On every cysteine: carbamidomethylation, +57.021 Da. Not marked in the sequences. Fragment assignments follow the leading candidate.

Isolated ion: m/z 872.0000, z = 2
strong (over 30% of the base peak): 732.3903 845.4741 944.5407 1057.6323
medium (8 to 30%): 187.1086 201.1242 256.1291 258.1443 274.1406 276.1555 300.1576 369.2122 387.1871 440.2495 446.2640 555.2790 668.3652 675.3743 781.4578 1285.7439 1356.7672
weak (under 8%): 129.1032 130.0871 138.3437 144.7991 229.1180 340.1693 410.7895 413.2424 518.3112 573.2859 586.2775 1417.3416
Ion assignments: y10+ (944.5407), y8+ (732.3903), y9+ (845.4741), y11+ (1057.6323), y13+ (1285.7439), b6-H2O+ (555.2790), b3-H2O+ (256.1291), b2+ (187.1086), b5-H2O+ (440.2495), int. SL (201.1242), b4-H2O+ (369.2122), y7+ (675.3743), b3+ (274.1406), int. SLAD (387.1871), int. LAD (300.1576), y2+ (276.1555), y4+ (446.2640), y14+ (1356.7672), b7-H2O+ (668.3652), b8-H2O+ (781.4578), y2-H2O+ (258.1443), int. LADL (413.2424), b6+ (573.2859), y1-NH3+ (130.0871), y1-H2O+ (129.1032), int. DL (229.1180)
Call: SVSLADLIVLGGTAAVEK, very high
Mods: none
Monoisotopic mass: 1741.9826 Da
Explained intensity: 93%
Cleavages seen: 12 of 17
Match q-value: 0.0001
Protein: Catalase-peroxidase (katG, A0AA44WD45)
Organism: Verticillium dahliae
Residues the ladder does not order: S1-V2, G12-A14, A15-V16, E17-K18

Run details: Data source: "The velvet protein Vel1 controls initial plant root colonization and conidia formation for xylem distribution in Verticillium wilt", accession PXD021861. Organism of origin: Verticillium dahliae JR2. Recorded for this sample: strain: JR2; material: mycelium; medium: potato dextrose medium; time: 72 h growth; extract: GFP-Trap affinity pull-down. The protease here was trypsin. Mass spectrometer used: Q Exactive HF. These are deconvoluted peaks, so an ion of higher charge, the precursor included, can appear at its 1+ m/z.